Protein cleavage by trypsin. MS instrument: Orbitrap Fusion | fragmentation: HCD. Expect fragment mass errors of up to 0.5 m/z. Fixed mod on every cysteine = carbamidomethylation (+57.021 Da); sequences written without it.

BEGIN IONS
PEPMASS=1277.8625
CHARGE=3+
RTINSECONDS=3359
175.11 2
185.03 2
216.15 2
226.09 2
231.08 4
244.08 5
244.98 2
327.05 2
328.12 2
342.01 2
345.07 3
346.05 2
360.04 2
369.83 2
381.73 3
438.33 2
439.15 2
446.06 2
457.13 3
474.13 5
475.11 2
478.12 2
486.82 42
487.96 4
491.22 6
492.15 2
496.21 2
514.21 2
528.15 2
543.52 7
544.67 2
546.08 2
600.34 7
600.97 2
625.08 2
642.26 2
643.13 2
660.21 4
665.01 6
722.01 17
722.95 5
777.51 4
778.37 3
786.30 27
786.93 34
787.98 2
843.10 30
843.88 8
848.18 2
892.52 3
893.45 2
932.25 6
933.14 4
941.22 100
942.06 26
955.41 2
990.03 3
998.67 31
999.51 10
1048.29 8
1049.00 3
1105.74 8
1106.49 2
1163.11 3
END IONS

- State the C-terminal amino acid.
  Arginine, R.

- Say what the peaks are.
  y4 491.22, y6++ +RD 381.73, y8++ +PL 486.82, y9++ +I 543.52, y10++ +N 600.34, y11++ +E 665.01, y12++ +N 722.01, y13++ +E 786.30, y14++ +I 843.10, y15++ +V 892.52, y16++ +P 941.22, y17++ +D 998.67, y18++ +V 1048.29, y19++ +D 1105.74, b2 +DD 231.08, b3 +N 345.07, b4 +E 474.13, b6 +GE 660.21, y8-NH3 955.41, b4-NH3 457.13, b6-NH3 643.13, b4 13C 475.11, y4 13C 492.15

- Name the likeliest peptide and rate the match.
  DDNEGEDDEEDDEDDVDPVIENENIPLRDTTNR - 0.99

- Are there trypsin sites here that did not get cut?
  After R28; 1 in total.

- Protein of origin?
  Ribosome assembly protein RRB1 (RRB1, Q04225), residues 182 to 214.